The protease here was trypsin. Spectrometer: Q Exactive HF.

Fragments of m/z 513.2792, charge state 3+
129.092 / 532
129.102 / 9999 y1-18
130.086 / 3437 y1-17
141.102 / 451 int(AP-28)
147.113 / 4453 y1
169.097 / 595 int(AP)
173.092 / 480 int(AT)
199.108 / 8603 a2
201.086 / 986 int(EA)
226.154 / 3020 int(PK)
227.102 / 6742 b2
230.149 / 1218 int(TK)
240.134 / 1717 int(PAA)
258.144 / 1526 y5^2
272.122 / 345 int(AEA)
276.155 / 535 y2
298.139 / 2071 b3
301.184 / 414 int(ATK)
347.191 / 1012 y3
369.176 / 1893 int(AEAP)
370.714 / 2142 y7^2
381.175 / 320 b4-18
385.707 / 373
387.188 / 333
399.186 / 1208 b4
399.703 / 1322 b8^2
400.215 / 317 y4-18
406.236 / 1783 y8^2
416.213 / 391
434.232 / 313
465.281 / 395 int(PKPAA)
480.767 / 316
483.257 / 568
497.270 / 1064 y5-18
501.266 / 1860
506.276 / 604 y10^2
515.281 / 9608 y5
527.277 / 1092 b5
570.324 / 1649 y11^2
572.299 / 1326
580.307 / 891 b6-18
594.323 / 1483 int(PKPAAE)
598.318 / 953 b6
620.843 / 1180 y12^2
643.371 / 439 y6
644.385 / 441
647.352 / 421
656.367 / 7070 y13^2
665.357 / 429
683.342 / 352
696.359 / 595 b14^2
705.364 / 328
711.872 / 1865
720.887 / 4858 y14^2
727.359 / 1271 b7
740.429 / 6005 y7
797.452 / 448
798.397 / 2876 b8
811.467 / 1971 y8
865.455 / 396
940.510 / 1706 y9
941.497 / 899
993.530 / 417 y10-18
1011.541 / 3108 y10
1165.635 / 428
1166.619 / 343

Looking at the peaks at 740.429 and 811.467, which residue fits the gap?
Observed 71.038, residue mass 71.037, matched to alanine (A).

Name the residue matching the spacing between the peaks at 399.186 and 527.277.
The distance between the peaks is 128.091, which fits the residue mass of lysine (K), 128.095.

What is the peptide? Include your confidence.
PEATKAEAPKPAAEK
Certainty: 99%
Other contenders: none in contention

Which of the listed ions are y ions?
y1, y2, y3, y5, y6, y7, y8, y9, y10, y11, y12, y13 and y14.